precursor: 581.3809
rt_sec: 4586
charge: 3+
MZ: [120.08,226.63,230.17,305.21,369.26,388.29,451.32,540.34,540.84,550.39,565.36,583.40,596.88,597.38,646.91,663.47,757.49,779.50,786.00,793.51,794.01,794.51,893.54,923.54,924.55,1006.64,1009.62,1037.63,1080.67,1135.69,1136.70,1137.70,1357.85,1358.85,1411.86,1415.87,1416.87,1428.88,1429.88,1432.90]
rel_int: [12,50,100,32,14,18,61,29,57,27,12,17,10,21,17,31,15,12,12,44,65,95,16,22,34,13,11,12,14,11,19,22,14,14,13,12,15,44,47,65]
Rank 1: [TMTpro]-K[TMTpro]LNDLVK[TMTpro], probability 80%; else [TMTpro]-K[TMTpro]VADGLVK[TMTpro], probability 10%
Fragment matches for the first candidate:
451.32  y1+
550.39  y2+
663.47  y3+
369.26  b1++
540.34  b4++
596.88  b5++
305.21  intact tag

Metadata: The sample material stems from Mus musculus. The study examines age-related changes in protein solubility (the insoluble proteome) in mouse tibialis anterior muscle. Soluble and insoluble tissue fractions from mice of different ages were labelled with 18-plex TMT, pooled, and fractionated before LC-MS/MS. Enzyme used for proteolysis: trypsin. Fragmentation: HCD; instrument: Orbitrap Exploris 480.